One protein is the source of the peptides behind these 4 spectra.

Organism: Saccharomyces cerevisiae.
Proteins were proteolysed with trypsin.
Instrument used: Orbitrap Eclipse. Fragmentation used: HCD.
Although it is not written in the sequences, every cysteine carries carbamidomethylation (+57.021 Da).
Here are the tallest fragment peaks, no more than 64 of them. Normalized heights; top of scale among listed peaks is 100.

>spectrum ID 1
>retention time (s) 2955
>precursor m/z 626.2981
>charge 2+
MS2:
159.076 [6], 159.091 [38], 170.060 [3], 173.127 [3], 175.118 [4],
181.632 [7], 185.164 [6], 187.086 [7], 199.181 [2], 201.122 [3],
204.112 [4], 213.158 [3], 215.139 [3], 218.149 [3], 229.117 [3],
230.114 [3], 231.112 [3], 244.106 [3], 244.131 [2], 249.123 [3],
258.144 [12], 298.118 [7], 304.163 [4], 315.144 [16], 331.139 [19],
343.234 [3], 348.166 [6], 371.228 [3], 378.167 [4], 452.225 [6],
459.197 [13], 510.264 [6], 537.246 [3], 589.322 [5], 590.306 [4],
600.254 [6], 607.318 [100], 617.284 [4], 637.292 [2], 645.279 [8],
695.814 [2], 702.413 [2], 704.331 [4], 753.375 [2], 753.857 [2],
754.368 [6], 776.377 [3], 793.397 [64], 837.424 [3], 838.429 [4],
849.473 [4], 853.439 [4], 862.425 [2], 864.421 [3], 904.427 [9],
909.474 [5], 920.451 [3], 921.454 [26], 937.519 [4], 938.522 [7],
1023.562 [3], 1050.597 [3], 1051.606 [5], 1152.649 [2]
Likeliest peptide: SGWQWPSTFR (prob. 99%)
Fragment assignments: 607.318 is y5+, 793.397 is y6+, 159.091 is immonium W, 921.454 is y7+, 331.139 is b3+, 315.144 is internal WQ, 459.197 is b4+, 904.427 is y7-NH3+, 645.279 is b5+, 452.225 is y7-H2O++, 510.264 is y4+, 175.118 is y1+, 617.284 is a5+, 304.163 is y5++, 231.112 is internal TF-H2O, 776.377 is y6-NH3+, 244.106 is internal GW, 249.123 is internal TF

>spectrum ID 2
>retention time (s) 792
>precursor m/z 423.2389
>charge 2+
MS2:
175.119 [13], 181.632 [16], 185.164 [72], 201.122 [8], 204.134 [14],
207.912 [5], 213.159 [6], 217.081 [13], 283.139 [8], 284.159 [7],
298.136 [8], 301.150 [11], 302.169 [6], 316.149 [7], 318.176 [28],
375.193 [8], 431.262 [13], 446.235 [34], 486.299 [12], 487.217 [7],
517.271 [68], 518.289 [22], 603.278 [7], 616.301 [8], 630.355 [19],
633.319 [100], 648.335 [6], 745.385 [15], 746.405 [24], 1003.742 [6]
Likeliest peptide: VIDSLNGK (prob. 99%)
Fragment assignments: 633.319 is y6+, 185.164 is a2+, 318.176 is y3+, 746.405 is y7+, 518.289 is y5+, 204.134 is y2+, 431.262 is y4+, 301.150 is y3-NH3+, 616.301 is y6-NH3+, 201.122 is internal SL, 316.149 is internal IDS, 213.159 is b2+

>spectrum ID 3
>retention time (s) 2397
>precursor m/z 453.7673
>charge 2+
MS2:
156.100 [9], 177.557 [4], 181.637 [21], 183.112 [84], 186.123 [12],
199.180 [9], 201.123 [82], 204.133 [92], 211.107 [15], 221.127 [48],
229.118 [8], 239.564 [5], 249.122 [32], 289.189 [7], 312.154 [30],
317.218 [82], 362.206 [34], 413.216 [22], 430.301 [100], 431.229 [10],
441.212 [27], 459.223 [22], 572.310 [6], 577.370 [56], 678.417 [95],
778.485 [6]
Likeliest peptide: EVTFLLGK (prob. 99%)
Fragment assignments: 430.301 is y4+, 678.417 is y6+, 204.133 is y2+, 201.123 is a2+, 317.218 is y3+, 577.370 is y5+, 221.127 is internal TF-CO, 362.206 is internal TFL, 249.122 is internal TF, 312.154 is b3-H2O+, 459.223 is b4-H2O+, 211.107 is b2-H2O+, 186.123 is y2-H2O+, 229.118 is b2+, 289.189 is y5++, 572.310 is b5-H2O+

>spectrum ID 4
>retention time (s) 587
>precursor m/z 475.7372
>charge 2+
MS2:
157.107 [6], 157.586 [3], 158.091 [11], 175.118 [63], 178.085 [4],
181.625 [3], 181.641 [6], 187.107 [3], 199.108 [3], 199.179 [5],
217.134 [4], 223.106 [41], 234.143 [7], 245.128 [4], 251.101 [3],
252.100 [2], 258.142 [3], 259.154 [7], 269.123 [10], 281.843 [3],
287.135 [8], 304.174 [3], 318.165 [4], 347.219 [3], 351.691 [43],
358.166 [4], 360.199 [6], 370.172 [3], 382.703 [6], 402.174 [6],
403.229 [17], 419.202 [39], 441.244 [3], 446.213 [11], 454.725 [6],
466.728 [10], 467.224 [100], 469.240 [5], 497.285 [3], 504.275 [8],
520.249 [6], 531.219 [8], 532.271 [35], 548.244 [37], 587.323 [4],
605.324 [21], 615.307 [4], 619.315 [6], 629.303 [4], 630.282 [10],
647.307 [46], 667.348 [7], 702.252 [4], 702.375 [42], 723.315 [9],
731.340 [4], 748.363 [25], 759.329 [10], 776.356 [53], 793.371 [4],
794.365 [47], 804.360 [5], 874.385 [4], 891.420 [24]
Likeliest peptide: RFDEVER (prob. 99%)
Fragment assignments: 467.224 is precursor-NH3++, 175.118 is y1+, 776.356 is b6+, 794.365 is y6+, 647.307 is b5+, 419.202 is b3+, 548.244 is b4+, 532.271 is y4+, 748.363 is a6+, 403.229 is y3+, 158.091 is y1-NH3+, 759.329 is b6-NH3+, 466.728 is precursor-H2O++, 630.282 is b5-NH3+, 531.219 is b4-NH3+, 287.135 is y2-NH3+, 402.174 is b3-NH3+, 157.107 is y1-H2O+, 619.315 is a5+, 520.249 is a4+, 629.303 is b5-H2O+, 304.174 is b2+

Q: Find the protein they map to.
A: V-type proton ATPase subunit a, Golgi isoform (STV1, P37296).

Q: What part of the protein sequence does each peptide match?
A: EVTFLLGK (27-34), RFDEVER (60-66), VIDSLNGK (303-310), SGWQWPSTFR (538-547).

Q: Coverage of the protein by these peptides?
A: Together they cover 33 out of 890 residues (4%).